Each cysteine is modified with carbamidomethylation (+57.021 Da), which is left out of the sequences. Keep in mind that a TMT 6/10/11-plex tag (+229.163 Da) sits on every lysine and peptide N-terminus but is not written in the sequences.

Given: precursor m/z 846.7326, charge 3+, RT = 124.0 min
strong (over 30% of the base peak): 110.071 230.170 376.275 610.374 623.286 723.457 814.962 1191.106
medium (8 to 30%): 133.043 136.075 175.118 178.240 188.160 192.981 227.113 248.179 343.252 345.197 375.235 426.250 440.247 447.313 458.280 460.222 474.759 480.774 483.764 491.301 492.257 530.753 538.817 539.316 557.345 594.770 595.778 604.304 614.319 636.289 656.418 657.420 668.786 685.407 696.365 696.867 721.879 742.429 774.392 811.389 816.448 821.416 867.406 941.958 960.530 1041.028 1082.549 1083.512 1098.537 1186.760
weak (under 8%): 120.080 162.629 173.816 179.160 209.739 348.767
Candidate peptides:
- DDYPFCVDCYNHLYAK (0.99)
Mods: only the fixed ones
Calculated mass: 2537.1761 Da
Matched intensity: 32%
Backbone bonds with an ion: 8 of 15
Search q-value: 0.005
Protein: Four and a half LIM domains protein 5 (FHL5, A0ABI7WVK2)
Position in protein: 219-234
Measured neutral mass: 2537.176 Da
Fragment matches:
ion	m/z
imm H	110.07
imm F	120.08
imm C(cam)	133.04
imm Y	136.08
tag ion	230.17
b_1+	345.20
y_1+	376.28
y_2+	447.31
b_2+	460.22
y_3+	610.37
b_3+	623.29
y_4+	723.46
b_5+	867.41

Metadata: The sample was sourced from Felis catus. The study profiles metabolic reprogramming in the kidneys of domestic cats with spontaneous chronic kidney disease, comparing healthy controls, early-stage (IRIS 1/2) and late-stage (IRIS 3/4) CKD. Renal cortex and medulla proteomes were measured with TMT 6-plex multiplexing, with pooled reference channels in every set, alongside serum metabolomics and tissue RNA-seq. Experimental condition: material: kidney cortex. The enzyme used for digestion was trypsin. What were the spectra measured on? Orbitrap Fusion Lumos.